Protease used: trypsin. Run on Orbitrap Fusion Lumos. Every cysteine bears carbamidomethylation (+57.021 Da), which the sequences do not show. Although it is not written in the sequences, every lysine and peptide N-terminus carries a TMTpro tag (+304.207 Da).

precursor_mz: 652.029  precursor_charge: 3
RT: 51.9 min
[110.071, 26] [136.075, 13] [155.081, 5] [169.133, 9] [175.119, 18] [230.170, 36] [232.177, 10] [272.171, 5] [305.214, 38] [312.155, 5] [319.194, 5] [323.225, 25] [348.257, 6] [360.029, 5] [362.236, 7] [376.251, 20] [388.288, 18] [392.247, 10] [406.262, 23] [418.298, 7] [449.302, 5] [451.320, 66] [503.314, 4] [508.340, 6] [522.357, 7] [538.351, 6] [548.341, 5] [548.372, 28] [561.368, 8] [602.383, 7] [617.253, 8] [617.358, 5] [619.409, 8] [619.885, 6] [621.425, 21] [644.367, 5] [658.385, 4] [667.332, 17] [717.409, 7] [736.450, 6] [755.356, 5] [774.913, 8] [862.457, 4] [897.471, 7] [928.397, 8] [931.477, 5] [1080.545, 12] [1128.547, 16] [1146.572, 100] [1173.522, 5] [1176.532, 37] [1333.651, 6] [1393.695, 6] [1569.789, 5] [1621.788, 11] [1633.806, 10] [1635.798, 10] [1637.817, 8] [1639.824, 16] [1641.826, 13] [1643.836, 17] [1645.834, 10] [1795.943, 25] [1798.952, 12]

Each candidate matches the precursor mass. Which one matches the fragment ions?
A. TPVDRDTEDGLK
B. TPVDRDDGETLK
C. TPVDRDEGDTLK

A fits best. Count of matched b and y ions: 10 for A, 6 for B and 6 for C.

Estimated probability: 99%
Fragment annotation: y1 451.320; whole tag 305.214; b1 406.262; y3 621.425; b9++ 667.332; y11++ 774.913; b3 602.383; b4 717.409; b9 1333.651; y4 736.450; b2 503.314